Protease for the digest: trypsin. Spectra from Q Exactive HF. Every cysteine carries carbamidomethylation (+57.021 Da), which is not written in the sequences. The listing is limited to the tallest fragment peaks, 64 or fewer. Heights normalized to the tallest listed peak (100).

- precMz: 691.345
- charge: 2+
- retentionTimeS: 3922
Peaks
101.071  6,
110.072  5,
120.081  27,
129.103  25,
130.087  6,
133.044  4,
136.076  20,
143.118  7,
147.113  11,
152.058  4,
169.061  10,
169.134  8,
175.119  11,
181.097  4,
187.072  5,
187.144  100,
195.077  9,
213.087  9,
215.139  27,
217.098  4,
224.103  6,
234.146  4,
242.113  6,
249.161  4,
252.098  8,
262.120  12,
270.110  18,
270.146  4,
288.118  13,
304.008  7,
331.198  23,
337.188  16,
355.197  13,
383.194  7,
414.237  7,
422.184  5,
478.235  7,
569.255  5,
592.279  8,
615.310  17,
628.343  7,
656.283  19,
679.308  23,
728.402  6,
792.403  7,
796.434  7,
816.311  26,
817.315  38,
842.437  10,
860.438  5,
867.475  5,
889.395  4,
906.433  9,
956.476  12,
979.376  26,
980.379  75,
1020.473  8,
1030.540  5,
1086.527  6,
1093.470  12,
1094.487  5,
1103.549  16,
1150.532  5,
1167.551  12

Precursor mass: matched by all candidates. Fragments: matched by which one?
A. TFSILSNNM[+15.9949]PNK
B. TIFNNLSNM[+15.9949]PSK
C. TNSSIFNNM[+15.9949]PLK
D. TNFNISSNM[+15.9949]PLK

B, that is, TIFNNLSNM[+15.9949]PSK. The b and y ions that match come to 1 for A, 11 for B, 1 for C and 2 for D.

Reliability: 0.99
Peak annotations: 120.081 is imm(F), 129.103 is y1-H2O, 130.087 is y1-NH3, 147.113 is y1, 187.144 is a2, 215.139 is b2, 234.146 is y2, 331.198 is y3, 414.237 is y4-CH4SO, 478.235 is y4, 592.279 is y5, 615.310 is y6-CH4SO, 679.308 is y6, 792.403 is y7, 842.437 is y8-CH4SO, 906.433 is y8, 956.476 is y9-CH4SO, 1020.473 is y9, 1103.549 is y10-CH4SO, 1150.532 is y10-NH3, 1167.551 is y10
Probably mixed in: EGTIYCSFCSR, charge 2, m/z 690.29; its peaks: 175.119 is y1, 187.072 is b2, 288.118 is b3, 422.184 is y3, 569.255 is y4, 656.283 is y5, 816.311 is y6, 979.376 is y7